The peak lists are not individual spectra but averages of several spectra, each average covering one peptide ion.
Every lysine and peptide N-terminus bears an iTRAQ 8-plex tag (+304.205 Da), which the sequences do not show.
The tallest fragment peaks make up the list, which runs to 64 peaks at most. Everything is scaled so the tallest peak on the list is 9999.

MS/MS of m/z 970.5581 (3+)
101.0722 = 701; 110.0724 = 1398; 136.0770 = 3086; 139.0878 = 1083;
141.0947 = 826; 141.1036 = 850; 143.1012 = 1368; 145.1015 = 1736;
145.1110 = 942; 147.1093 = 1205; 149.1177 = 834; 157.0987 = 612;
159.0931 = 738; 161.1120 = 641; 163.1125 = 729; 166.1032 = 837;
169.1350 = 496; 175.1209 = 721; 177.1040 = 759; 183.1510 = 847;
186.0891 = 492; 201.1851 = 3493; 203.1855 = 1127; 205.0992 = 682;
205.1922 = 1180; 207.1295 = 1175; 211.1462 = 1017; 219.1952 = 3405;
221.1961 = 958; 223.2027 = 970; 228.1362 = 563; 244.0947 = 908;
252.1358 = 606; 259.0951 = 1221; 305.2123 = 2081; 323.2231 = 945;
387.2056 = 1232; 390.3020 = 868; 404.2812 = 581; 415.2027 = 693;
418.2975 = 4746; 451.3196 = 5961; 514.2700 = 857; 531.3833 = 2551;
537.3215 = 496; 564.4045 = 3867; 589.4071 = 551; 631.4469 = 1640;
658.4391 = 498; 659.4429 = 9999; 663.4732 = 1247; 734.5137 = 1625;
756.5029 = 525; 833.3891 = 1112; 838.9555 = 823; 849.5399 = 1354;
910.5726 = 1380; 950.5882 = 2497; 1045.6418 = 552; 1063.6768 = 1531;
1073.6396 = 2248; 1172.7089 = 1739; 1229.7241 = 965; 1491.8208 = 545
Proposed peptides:
#1 LIGAPPGYVGFDQGGLLTDAVIK | 0.99
Modifications: only the fixed ones
Calculated mass: 2908.6524 Da
Cleavages seen: 16 of 22
Taxon: Escherichia coli
Identified fragments:
101.0722  imm Q
136.0770  imm Y
157.0987  internal-VG
177.1040  internal-GF-CO
186.0891  internal-QG
205.0992  internal-GF
228.1362  internal-GGL
244.0947  internal-DQ
252.1358  internal-PPG
305.2123  whole tag
390.3020  a1
415.2027  internal-PPGY
418.2975  b1
451.3196  y1
514.2700  internal-PPGYV
531.3833  b2
564.4045  y2
631.4469  a4
659.4429  b4
663.4732  y3
734.5137  y4
756.5029  b5
849.5399  y5
910.5726  b7
950.5882  y6
1045.6418  a8
1063.6768  y7
1073.6396  b8
1172.7089  b9
1229.7241  b10
1491.8208  b12

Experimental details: Taxonomy: Escherichia coli. Spectra were acquired by HCD fragmentation.